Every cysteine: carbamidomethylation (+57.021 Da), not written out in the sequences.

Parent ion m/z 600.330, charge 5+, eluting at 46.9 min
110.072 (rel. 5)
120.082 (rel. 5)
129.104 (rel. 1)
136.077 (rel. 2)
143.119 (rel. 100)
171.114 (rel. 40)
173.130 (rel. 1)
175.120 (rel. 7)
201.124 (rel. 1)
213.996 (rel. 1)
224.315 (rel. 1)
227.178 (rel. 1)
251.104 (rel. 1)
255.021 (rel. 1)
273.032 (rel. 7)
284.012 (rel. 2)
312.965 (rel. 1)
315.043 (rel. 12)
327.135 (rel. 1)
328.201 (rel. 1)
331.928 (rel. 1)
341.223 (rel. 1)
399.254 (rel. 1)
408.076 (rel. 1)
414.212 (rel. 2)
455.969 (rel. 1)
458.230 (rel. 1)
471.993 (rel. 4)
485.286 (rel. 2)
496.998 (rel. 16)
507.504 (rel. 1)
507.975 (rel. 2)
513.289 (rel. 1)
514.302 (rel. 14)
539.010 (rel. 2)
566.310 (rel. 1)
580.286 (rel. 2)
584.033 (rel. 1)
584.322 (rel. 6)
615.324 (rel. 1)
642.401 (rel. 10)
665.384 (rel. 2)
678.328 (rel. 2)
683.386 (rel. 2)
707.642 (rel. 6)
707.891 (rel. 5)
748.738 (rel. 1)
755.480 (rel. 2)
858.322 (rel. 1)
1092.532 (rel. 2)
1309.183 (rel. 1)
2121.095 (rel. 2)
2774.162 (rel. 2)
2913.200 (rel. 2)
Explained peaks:
y1 175.120
y4 514.302
y5 642.401
y6 755.480
y17^3 665.384
y19^3 748.738
b2 171.114
b5 584.322
b6 683.386
b5-H2O 566.310
a2 143.119
internal SY 251.104
internal EQR 414.212
immonium H 110.072
immonium F 120.082
immonium Y 136.077
Likeliest peptide: AVEQRVASYEEFRGIVLASHLKPLER
Match confidence: 90%
PTMs: none
Chemical formula: C134H217N39O39
Bond coverage: 9 of 25
Measured neutral mass: 2996.614 Da
Stretches of unproven order: A1-V2, E3-R5, S8-Y9, E10-H20, P23-E25

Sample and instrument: The specimen is from Homo sapiens. Protease: trypsin. Fragmentation was done with HCD.